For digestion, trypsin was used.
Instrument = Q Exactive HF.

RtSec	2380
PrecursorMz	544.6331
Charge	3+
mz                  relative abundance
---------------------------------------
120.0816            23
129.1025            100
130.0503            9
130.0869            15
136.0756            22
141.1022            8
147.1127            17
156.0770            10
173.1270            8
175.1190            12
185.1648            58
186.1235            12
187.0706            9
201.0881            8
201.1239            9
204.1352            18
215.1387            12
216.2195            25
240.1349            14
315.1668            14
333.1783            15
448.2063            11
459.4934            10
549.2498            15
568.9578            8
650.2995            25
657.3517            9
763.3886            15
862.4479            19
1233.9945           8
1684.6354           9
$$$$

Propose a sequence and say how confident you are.
VLDAGSKVVITTDEGK 0.99

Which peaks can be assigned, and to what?
147.1127  y1
204.1352  y2
333.1783  y3
448.2063  y4
549.2498  y5
650.2995  y6
763.3886  y7
862.4479  y8
129.1025  y1-H2O
130.0869  y1-NH3
186.1235  y2-H2O
315.1668  y3-H2O
185.1648  a2
187.0706  internal DA
215.1387  internal IT

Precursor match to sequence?
m/z calculated: 544.6332. Resulting error: -0.2 ppm.